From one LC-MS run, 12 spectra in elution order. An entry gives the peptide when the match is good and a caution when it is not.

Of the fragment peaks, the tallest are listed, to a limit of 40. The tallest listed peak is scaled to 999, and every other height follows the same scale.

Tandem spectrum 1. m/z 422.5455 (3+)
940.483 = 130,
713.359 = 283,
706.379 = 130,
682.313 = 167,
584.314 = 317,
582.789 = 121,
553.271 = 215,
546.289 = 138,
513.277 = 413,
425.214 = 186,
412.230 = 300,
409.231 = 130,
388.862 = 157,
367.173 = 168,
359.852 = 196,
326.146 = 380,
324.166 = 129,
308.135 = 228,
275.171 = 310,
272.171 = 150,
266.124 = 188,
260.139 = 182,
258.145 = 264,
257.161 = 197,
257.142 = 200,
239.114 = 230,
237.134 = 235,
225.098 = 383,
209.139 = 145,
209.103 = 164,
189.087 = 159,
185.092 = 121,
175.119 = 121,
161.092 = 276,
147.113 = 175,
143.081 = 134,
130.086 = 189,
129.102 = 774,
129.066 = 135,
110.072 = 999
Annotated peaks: y1 +K at 147.113, y2 +Q at 275.171, y3 +H at 412.230, y4 +T at 513.277, y4++ at 257.142, y5 +A at 584.314, y6 +E at 713.359, y8 +VQ at 940.483, y9+++ +H at 359.852, y10++ +S at 582.789, y10+++ at 388.862, b2 +TS at 189.087, b3 +H at 326.146, b4 +V at 425.214, b5 +Q at 553.271, b6 +E at 682.313, y1-H2O at 129.102, y1-NH3 at 130.086, y2-H2O at 257.161, y2-NH3 at 258.145, b3-H2O at 308.135, a2 at 161.092, HV-CO internal at 209.139, SH internal at 225.098, HV internal at 237.134, TH internal at 239.114, HQ internal at 266.124, SHV internal at 324.166, THQ internal at 367.173, immonium H at 110.072
Putative peptide: TSHVQEATHQK 0.99
PTMs: none | Theoretical neutral mass: 1264.6160 Da | Error: -1.1 ppm | Explained intensity: 85% | Cleavages seen: 10 of 10

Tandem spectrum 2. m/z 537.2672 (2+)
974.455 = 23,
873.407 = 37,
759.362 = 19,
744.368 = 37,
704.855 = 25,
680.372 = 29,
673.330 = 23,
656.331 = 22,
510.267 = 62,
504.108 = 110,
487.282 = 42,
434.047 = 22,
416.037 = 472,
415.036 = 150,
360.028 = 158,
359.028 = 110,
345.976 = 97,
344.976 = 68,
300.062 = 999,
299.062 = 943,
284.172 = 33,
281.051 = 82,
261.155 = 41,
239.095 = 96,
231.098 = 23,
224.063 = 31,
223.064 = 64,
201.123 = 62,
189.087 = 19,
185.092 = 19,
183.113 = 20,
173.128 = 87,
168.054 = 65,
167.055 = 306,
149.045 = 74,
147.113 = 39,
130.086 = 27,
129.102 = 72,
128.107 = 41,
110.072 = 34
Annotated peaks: y1 +K at 147.113, y2 +H at 284.172, y4 +PE at 510.267, y5 +Y at 673.330, y6 +A at 744.368, y7 +E at 873.407, y8 +T at 974.455, b2 +VT at 201.123, y1-H2O at 129.102, y1-NH3 at 130.086, b2-H2O at 183.113, a2 at 173.128, immonium H at 110.072
Putative peptide: VTEAYPEHK 0.90
PTMs: none | Theoretical neutral mass: 1072.5189 Da | Error: +0.9 ppm | Explained intensity: 12% | Cleavages seen: 7 of 8

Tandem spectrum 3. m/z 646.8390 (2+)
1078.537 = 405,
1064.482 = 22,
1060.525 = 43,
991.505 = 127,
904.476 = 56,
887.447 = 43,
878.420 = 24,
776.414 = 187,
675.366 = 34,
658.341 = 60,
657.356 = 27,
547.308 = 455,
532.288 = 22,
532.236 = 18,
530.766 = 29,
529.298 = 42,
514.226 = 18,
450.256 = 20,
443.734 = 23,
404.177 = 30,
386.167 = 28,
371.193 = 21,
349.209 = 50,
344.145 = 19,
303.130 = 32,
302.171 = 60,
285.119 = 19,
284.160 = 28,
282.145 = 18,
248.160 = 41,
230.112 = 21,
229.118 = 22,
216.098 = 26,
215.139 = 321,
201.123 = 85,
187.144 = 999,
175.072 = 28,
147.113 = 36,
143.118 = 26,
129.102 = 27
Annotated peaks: y1 +K at 147.113, y2 +T at 248.160, y3 +T at 349.209, y4 +T at 450.256, y5 +P at 547.308, y6 +Q at 675.366, y7 +T at 776.414, y8 +Q at 904.476, y9 +S at 991.505, y10 +S at 1078.537, b2 +TL at 215.139, b3 +S at 302.171, y1-H2O at 129.102, y5-H2O at 529.298, y6-H2O at 657.356, y6-NH3 at 658.341, y8-NH3 at 887.447, y8-H2O++ at 443.734, y10-H2O at 1060.525, y10-H2O++ at 530.766, b3-H2O at 284.160, b4-H2O at 371.193, a2 at 187.144, SS internal at 175.072, LS internal at 201.123, SQ internal at 216.098, QT internal at 230.112, SSQ-H2O internal at 285.119, SSQ internal at 303.130, SSQT internal at 404.177
Putative peptide: TLSSQTQPTTTK 0.99
PTMs: none | Theoretical neutral mass: 1291.6620 Da | Error: +1.1 ppm | Explained intensity: 94% | Cleavages seen: 10 of 11

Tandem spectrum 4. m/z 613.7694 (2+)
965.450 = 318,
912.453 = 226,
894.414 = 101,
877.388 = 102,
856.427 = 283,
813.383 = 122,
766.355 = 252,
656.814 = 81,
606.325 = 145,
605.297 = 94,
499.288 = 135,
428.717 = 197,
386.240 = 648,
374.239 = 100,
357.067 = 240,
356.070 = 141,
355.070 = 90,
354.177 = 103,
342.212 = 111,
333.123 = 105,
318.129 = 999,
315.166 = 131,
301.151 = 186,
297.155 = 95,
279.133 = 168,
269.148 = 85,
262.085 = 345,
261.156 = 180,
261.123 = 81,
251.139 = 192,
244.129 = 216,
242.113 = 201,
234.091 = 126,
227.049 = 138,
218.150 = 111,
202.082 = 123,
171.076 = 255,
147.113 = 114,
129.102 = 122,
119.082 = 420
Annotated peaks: y1 +K at 147.113, y2 +A at 218.150, y4 +PA at 386.240, y6 +GY at 606.325, y7 +C[+57.0215] at 766.355, y8 +Q at 894.414, y9 +A at 965.450, b2 +TC[+57.0215] at 262.085, b3 +A at 333.123, y1-H2O at 129.102, y8-NH3 at 877.388, a2 at 234.091
Putative peptide: TC[+57.0215]AQC[+57.0215]GYPAAK 0.99
PTMs: carbamidomethylation on C2 and carbamidomethylation on C5 | Theoretical neutral mass: 1225.5220 Da | Error: +1.8 ppm | Explained intensity: 32% | Cleavages seen: 7 of 10

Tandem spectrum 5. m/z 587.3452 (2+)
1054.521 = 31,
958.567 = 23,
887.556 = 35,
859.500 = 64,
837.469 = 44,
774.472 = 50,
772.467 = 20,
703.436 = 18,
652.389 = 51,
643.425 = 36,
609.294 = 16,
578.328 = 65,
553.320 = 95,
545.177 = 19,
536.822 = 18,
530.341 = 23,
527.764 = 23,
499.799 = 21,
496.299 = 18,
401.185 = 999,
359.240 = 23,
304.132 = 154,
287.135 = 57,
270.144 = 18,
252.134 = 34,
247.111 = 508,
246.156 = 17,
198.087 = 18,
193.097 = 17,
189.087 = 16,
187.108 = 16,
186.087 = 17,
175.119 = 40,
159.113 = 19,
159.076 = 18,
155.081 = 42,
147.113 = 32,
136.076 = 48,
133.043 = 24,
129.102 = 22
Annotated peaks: y1 +K at 147.113, y6 at 703.436, y7 +A at 774.472, y8 +L at 887.556, y10++ +GQ at 536.822, b2 +TG at 159.076, b3 +Q at 287.135, y1-H2O at 129.102, y9-NH3++ at 499.799
Putative peptide: TGQLADKVTLK 0.90
PTMs: none | Theoretical neutral mass: 1172.6765 Da | Error: -0.5 ppm | Explained intensity: 10% | Cleavages seen: 6 of 10

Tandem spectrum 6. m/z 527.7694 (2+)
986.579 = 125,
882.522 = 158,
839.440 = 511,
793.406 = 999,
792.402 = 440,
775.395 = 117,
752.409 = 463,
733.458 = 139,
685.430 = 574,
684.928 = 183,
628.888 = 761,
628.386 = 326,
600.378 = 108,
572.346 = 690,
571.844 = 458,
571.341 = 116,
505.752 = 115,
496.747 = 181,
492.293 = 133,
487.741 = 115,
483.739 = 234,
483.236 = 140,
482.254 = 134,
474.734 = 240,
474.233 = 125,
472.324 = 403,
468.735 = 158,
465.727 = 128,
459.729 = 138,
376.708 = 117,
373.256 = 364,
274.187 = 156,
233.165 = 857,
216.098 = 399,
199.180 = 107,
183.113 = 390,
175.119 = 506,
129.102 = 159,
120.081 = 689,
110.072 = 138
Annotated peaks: y1 +R at 175.119, y4 +FGL at 492.293, y6 +PY at 752.409, y6++ at 376.708, y7 +S at 839.440, b2 +SQ at 216.098, immonium F at 120.081
Putative peptide: SQSPYFGLR 0.99
PTMs: none | Theoretical neutral mass: 1053.5243 Da | Error: -0.1 ppm | Explained intensity: 23% | Cleavages seen: 4 of 8

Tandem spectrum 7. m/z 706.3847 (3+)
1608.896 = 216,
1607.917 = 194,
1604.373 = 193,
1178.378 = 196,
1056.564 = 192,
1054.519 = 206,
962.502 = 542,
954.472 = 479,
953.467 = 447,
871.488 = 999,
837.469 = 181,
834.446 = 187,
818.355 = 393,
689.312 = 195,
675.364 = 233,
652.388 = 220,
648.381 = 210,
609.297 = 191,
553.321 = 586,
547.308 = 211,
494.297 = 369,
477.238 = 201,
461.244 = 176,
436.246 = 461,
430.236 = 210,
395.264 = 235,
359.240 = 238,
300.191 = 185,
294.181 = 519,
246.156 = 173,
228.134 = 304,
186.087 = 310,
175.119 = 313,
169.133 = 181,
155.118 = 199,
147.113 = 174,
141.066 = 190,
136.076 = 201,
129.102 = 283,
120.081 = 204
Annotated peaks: y1 +K at 147.113, y5 at 547.308, y6 +Q at 675.364, y8 +PV at 871.488, y8++ at 436.246, y10 +GQ at 1056.564, b2 +VQ at 228.134, b6 at 648.381, b8 +AD at 834.446, b9 +Q at 962.502, y1-H2O at 129.102
Putative peptide: VQIAHVADQVGQPVQAVETK 0.90
PTMs: none | Theoretical neutral mass: 2116.1277 Da | Error: +2.2 ppm | Explained intensity: 33% | Cleavages seen: 9 of 19

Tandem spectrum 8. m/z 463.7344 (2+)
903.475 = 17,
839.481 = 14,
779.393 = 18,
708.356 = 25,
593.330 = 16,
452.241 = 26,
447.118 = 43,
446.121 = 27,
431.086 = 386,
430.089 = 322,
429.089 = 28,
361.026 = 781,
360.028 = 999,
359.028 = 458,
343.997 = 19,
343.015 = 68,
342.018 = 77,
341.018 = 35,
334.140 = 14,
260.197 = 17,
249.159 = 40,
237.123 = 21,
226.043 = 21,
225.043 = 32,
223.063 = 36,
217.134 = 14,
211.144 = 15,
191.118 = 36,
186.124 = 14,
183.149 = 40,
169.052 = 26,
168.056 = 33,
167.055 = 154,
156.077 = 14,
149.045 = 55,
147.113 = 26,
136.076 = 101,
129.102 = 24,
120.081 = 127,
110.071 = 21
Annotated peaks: y1 +K at 147.113, y2 +I at 260.197, y5 +FGE at 593.330, y6 +D at 708.356, y7 +A at 779.393, b3 +FAD at 334.140, y1-H2O at 129.102, a2 at 191.118, immonium F at 120.081
Putative peptide: FADFGEIK 0.90
PTMs: none | Theoretical neutral mass: 925.4545 Da | Error: -0.3 ppm | Explained intensity: 7% | Cleavages seen: 5 of 7

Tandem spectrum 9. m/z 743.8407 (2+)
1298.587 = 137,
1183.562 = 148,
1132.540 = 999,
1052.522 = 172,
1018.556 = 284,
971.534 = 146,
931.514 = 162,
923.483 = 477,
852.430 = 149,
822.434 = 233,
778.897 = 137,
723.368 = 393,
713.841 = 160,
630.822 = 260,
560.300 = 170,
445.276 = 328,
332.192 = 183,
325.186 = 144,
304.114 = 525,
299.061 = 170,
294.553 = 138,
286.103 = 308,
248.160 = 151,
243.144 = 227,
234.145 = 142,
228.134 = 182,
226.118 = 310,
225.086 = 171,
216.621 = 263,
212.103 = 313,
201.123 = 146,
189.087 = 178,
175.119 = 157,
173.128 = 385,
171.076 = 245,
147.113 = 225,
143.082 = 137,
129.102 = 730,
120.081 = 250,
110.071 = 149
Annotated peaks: y1 +K at 147.113, y3 +GQ at 332.192, y4 +L at 445.276, y5 +D at 560.300, y6 +Y at 723.368, y7 +V at 822.434, y8 +T at 923.483, y9 +E at 1052.522, y10 +M at 1183.562, y11 +D at 1298.587, b2 +ST at 189.087, b3 +D at 304.114, y1-H2O at 129.102, b2-H2O at 171.076, b3-H2O at 286.103
Putative peptide: STDMETVYDLGQK 0.99
PTMs: none | Theoretical neutral mass: 1485.6657 Da | Error: +0.8 ppm | Explained intensity: 44% | Cleavages seen: 10 of 12

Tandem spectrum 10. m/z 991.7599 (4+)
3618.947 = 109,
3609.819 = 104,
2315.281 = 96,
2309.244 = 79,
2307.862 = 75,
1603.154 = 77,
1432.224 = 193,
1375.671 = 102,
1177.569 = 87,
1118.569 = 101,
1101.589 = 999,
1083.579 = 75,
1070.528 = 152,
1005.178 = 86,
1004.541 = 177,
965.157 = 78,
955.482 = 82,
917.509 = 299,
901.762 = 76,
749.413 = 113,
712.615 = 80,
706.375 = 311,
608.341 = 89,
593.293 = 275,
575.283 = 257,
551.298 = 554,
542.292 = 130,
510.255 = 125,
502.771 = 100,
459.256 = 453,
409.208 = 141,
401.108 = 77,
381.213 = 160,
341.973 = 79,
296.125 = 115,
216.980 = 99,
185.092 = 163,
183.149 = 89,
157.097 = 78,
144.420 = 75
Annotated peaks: y7 at 749.413, y9 +PA at 917.509, y9++ at 459.256, y10 +S at 1004.541, y10++ at 502.771, y11 +P at 1101.589, y11++ at 551.298, y31+++ at 1118.569, b3 +[-17.0265]-QSP at 296.125, b4 +I at 409.208, b5 +T at 510.255, b25++ at 1375.671, b26++ +L at 1432.224, y11-H2O at 1083.579, y11-H2O++ at 542.292, b6-H2O at 593.293, b7-H2O at 706.375, a4 at 381.213, SP-CO internal at 157.097, SP internal at 185.092
Putative peptide: [-17.0265]-QSPITTLVESDNK[+114.0429]EKNADKPSTPATLPSPATASTNKK 0.30 or [-17.0265]-QSPITTLVESDNKEK[+114.0429]NADKPSTPATLPSPATASTNKK 0.30 or [-17.0265]-QSPITTLVESDNKEKNADK[+114.0429]PSTPATLPSPATASTNKK 0.25
The fragments leave the site open.

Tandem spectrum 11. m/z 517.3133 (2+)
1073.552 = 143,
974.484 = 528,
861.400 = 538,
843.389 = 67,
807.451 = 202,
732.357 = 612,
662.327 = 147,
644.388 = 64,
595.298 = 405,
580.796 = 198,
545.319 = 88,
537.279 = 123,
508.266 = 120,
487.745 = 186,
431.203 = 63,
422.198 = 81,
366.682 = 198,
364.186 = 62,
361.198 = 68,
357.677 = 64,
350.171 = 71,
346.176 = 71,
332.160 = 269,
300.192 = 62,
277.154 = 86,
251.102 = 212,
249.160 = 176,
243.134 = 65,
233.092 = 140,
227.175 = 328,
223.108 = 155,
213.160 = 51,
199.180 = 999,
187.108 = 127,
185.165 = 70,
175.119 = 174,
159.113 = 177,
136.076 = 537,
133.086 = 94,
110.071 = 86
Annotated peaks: y1 +R at 175.119, y4 +WAI at 545.319, y5 +V at 644.388, y6 +Y at 807.451, b2 +IL at 227.175, a2 at 199.180, immonium Y at 136.076
Putative peptide: ILYVWAIR 0.99
PTMs: none | Theoretical neutral mass: 1032.6120 Da | Error: +0.0 ppm | Explained intensity: 30% | Cleavages seen: 4 of 7

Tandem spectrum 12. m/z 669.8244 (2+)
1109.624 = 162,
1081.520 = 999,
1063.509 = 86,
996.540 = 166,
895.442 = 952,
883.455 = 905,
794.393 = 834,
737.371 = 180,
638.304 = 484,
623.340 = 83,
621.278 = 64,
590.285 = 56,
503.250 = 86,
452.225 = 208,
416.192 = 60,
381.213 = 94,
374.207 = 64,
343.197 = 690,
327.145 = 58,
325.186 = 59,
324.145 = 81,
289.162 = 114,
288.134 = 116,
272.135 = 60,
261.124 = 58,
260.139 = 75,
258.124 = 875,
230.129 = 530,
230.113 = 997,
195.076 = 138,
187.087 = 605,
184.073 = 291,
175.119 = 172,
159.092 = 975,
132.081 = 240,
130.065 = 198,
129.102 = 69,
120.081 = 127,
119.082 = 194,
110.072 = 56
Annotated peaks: y1 +R at 175.119, y2 +N at 289.162, y3 +Y at 452.225, y4 +W at 638.304, y5 +V at 737.371, y6 +G at 794.393, y7 +T at 895.442, y8 +W at 1081.520, b2 +AW at 258.124, y2-NH3 at 272.135, y4-NH3 at 621.278, y8-H2O at 1063.509, a2 at 230.129, WT-CO internal at 260.139, WT internal at 288.134, immonium W at 159.092
Putative peptide: AWWTGVWYNR 0.99
PTMs: none | Theoretical neutral mass: 1337.6305 Da | Error: +2.8 ppm | Explained intensity: 55% | Cleavages seen: 8 of 9
Looks chimeric with: TQLIPYLESFK, charge 2, m/z 669.87; its peaks: b2 at 230.113, b3 at 343.197, y3 at 381.213, y5 at 623.340, y7 at 883.455, y8 at 996.540, y9 at 1109.624

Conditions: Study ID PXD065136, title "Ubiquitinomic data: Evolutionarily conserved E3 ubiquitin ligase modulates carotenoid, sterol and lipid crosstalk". Origin (species): Phaffia rhodozyma. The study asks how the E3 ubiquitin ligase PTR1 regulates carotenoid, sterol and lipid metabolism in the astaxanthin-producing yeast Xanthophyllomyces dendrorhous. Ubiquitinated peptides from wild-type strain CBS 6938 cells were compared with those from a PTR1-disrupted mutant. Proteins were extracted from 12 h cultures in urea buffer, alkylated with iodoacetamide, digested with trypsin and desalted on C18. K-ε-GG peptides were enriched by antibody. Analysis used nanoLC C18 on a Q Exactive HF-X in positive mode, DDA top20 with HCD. Conditions of this sample: strain: CBS 6938; material: cells; time: 12 h culture; extract: K-ε-GG ubiquitin remnant peptide enrichment. Peptides were generated by digestion with trypsin. The spectra come from Q Exactive HF-X, and fragmentation was by HCD.